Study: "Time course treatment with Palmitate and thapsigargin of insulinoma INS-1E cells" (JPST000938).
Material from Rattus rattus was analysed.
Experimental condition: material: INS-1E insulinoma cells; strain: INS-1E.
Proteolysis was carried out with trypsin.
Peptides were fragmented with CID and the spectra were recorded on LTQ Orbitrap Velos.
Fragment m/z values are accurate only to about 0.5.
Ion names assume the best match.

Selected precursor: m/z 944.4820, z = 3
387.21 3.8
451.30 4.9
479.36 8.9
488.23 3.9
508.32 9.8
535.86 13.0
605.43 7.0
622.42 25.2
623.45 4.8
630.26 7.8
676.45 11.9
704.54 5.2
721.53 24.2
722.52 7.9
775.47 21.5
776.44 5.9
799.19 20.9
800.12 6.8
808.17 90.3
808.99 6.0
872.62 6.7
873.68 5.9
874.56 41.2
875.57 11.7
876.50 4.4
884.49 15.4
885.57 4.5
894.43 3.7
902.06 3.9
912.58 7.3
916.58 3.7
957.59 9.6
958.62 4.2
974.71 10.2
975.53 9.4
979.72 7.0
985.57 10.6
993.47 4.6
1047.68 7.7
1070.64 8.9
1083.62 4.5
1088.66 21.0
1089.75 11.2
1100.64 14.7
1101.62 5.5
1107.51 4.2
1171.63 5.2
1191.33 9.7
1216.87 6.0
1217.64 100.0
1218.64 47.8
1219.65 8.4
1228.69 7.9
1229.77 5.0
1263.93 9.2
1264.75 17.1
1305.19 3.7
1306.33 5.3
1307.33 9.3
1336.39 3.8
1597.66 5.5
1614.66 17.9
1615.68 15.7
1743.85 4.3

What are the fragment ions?
451.30 (y1), 508.32 (y2), 622.42 (y3), 721.53 (y4), 884.49 (y5), 985.57 (y6), 1100.64 (y7), 1171.63 (y8), 1228.69 (y9), 1614.66 (y12), 808.17 (y12^2), 1743.85 (y13), 872.62 (y13^2), 979.72 (y15^2), 676.45 (b5), 775.47 (b6), 874.56 (b7), 1088.66 (b9), 1217.64 (b10), 974.71 (b17^2), 1191.33 (b21^2), 704.54 (y4-17), 1083.62 (y7-17), 957.59 (b8-18), 1070.64 (b9-18), 623.45 (y3 M+1), 722.52 (y4 M+1), 776.44 (b6 M+1), 875.57 (b7 M+1), 885.57 (y5 M+1), 958.62 (b8-18 M+1), 1089.75 (b9 M+1), 1101.62 (y7 M+1), 1218.64 (b10 M+1), 1229.77 (y9 M+1), 1615.68 (y12 M+1)

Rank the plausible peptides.
(+304.21)-GGGEAVVTLEPC(+57.02)EGADTYVNGK(+304.21)
P(correct): 99%
Other candidates: none close

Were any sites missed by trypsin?
Zero.

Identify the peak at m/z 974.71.
m/z 974.71 = b17^2; the first 17 residues (GGGEAVVTLEPCEGADT), charge 2+.